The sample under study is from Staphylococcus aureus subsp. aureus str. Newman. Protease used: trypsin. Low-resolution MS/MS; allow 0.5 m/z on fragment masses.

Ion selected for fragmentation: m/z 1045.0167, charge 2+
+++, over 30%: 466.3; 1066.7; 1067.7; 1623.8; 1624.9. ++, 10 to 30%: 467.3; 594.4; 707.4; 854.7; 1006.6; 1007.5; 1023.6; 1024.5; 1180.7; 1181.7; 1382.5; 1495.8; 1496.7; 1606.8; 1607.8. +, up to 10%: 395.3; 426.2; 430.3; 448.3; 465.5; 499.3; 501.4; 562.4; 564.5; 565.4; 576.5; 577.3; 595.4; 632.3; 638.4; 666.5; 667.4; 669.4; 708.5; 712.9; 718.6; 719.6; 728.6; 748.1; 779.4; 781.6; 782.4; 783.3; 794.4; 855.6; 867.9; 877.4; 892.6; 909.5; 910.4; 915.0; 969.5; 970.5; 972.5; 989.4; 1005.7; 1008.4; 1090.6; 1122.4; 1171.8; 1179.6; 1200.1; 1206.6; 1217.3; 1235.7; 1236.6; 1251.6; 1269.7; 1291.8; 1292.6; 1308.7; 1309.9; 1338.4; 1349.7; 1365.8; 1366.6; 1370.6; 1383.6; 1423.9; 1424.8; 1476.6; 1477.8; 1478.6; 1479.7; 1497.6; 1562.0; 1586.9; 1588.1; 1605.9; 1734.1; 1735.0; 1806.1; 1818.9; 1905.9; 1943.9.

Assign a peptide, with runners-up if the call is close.
LLEFYDQNPDFIQPPSR(+10.01)
How sure: 0.99

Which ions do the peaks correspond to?
y4-H2O = 448.3, y4 = 466.3, y4 iso1 = 467.3, y5-H2O = 576.5, y5 = 594.4, y5 iso1 = 595.4, a5 = 638.4, b5 = 666.5, y6 = 707.4, y6 iso1 = 708.5, b6 = 781.6, y7 = 854.7, y7 iso1 = 855.6, b7-NH3 = 892.6, b7 = 909.5, b7 iso1 = 910.4, y8 = 969.5, b8-NH3 = 1006.6, b8 = 1023.6, b8 iso1 = 1024.5, y9 = 1066.7, y9 iso1 = 1067.7, y10 = 1180.7, y10 iso1 = 1181.7, b10 = 1235.7, y11-NH3 = 1291.8, y11 = 1308.7, y11 iso1 = 1309.9, b11 = 1382.5, b11 iso1 = 1383.6, y12 = 1423.9, y12 iso1 = 1424.8, b12 = 1495.8, b12 iso1 = 1496.7, y13 = 1586.9, y13 iso1 = 1588.1, b13-H2O = 1605.9, b13-NH3 = 1606.8, b13-NH3 iso1 = 1607.8, b13 = 1623.8

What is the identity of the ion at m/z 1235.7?
At m/z 1235.7 the ion is b10, which denotes the first 10 residues (LLEFYDQNPD), charge 1+.

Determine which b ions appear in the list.
b5, b6, b7, b8, b10, b11, b12 and b13.

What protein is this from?
Methionine--tRNA ligase (metG, P67578), residues 181 to 197.